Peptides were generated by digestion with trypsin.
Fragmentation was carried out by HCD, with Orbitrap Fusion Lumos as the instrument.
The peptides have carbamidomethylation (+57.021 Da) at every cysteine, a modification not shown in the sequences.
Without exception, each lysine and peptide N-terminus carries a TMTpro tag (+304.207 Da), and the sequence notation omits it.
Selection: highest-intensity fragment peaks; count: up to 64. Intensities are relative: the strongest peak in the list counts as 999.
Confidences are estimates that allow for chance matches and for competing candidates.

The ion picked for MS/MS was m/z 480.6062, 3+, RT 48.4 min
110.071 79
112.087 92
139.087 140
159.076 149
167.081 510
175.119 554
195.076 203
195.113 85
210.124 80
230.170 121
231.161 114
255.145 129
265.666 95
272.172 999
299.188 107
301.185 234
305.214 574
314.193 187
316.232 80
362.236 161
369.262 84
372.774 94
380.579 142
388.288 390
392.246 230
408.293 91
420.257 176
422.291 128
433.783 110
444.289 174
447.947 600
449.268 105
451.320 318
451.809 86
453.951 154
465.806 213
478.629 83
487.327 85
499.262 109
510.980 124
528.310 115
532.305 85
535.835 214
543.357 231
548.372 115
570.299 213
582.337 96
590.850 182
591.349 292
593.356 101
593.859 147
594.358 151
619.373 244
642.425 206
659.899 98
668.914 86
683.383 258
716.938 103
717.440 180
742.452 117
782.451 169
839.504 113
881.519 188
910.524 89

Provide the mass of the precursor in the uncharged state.
1438.797 Da, from (m/z − 1.00728) × 3.

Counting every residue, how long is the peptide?
Length: 10 residues.

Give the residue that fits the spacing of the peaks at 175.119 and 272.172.
The gap equals 97.053 and corresponds to proline (P), which has a residue mass of 97.053.

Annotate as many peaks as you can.
175.119,y1
272.172,y2
231.161,b1 2+
422.291,b5 2+
465.806,b6 2+
255.145,y2-NH3
499.262,y5-H3PO4
570.299,y6-H3PO4
683.383,y7-H3PO4
782.451,y8-H3PO4
881.519,y9-H3PO4
543.357,b2-NH3
642.425,b3-NH3
535.835,b8-H3PO4 2+
447.947,parent-H3PO4 3+
112.087,imm. R-NH3
305.214,intact tag

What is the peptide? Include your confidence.
RVVLASAS[Phospho]PR - 0.98